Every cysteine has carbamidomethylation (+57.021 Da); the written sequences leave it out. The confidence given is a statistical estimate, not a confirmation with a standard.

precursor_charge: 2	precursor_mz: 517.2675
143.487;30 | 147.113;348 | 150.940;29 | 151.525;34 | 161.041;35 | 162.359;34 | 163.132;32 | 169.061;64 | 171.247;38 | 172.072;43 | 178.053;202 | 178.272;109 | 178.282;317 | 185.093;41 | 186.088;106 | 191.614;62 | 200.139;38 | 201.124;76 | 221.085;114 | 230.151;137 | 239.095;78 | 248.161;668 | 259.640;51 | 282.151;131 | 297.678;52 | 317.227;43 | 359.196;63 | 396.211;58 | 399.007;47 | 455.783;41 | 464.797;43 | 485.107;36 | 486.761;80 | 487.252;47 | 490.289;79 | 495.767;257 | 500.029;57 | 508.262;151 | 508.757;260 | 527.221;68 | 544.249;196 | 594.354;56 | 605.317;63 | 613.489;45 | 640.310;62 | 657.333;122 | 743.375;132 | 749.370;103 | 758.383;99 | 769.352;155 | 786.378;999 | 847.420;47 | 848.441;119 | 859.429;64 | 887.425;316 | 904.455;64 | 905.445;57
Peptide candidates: {"(carb)-QTRDLETK": "85%"}
Formula: C41H72N14O17
Monoisotopic mass: 1032.5200 Da
Error: +0.4 ppm
Intensity explained: 56%
Backbone bonds with an ion: 6 of 7
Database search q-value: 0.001
Precursor neutral mass: 1032.520 Da
Order not shown by the fragments: T2-R3
Identified fragments: b6 (786.38), y2 (248.16), y1 (147.11), b7 (887.43), p-NH3 2+ (508.76), b4 (544.25), b6-NH3 (769.35), p-H2O 2+ (508.26), y2-H2O (230.15), b5 (657.33), a6 (758.38), y4 (490.29), b4-NH3 (527.22), a7 (859.43), y5 (605.32), y3-H2O (359.20), b5-NH3 (640.31), b1 (172.07)

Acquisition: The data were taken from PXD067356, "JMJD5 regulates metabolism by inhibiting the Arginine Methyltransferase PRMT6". Organisms in this study: Homo sapiens and Mus musculus. Sample conditions: genotype: JMJD5 catalytically dead mutant. The peptides come from proteins digested with trypsin. Measured on Orbitrap Fusion Lumos (HCD).